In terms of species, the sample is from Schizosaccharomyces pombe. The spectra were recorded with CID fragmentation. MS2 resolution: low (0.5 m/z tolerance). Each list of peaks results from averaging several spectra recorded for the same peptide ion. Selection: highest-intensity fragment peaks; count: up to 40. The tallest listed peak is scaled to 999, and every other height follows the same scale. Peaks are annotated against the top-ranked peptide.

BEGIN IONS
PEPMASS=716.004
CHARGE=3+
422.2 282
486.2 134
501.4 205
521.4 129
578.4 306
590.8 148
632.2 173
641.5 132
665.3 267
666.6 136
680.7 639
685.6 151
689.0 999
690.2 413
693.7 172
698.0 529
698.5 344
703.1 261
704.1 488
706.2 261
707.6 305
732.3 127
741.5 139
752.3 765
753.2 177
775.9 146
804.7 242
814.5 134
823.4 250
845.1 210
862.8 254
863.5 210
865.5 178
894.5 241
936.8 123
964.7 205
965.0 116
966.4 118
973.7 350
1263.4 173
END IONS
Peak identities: [(422.2, "y3"), (501.4, "b5"), (521.4, "y4"), (578.4, "y5"), (590.8, "b11++"), (641.5, "b12++"), (665.3, "y6"), (689.0, "b13-H2O++"), (698.0, "b13++"), (741.5, "b14++"), (752.3, "y7"), (753.2, "y7 M+1"), (775.9, "b15-H2O++"), (814.5, "y15-H2O++"), (823.4, "y15++"), (862.8, "b17++"), (865.5, "y8"), (936.8, "b18++"), (964.7, "y18-H2O++"), (966.4, "y9"), (973.7, "y18++")]
Top candidate: TVSNVYDESNATISSGVM(ox)QK, probability 99%
Formula: C88H144N24O36S
Theoretical neutral mass: 2144.9896 Da
Share of listed intensity explained: 55%
Bond coverage: 10 of 19
From protein: U3 small nucleolar RNA-associated protein 5 (utp5, Q9HE11)
Residues: 392-411
Stretches of unproven order: T1-V2, S3-V5, Y6-A11, Q19-K20